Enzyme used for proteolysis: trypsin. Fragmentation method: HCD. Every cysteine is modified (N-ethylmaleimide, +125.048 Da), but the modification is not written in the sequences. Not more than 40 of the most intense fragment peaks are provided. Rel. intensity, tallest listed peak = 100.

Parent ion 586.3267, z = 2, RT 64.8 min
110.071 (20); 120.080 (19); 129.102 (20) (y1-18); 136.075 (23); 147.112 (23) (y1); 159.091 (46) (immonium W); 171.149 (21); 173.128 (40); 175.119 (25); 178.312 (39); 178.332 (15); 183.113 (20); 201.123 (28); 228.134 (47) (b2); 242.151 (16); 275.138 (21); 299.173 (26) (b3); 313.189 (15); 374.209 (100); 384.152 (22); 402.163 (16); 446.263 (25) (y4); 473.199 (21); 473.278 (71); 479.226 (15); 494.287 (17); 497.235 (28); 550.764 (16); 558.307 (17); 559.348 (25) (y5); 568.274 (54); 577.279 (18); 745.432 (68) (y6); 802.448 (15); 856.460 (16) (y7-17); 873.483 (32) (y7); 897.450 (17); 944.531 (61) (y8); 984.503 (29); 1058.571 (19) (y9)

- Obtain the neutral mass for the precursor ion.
  The expression (m/z − 1.00728) × 2 evaluates to 1170.639 Da.

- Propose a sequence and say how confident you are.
  1. LNAQWLAEVK - 0.99

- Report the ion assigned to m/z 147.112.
  m/z 147.112 represents y1, namely the last residue (K), charge 1+.

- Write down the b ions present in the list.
  b2 and b3.

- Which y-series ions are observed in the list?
  y1, y4, y5, y6, y7, y8 and y9.

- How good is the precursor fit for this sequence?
  Theoretical m/z = 586.3271, thus error = -0.7 ppm.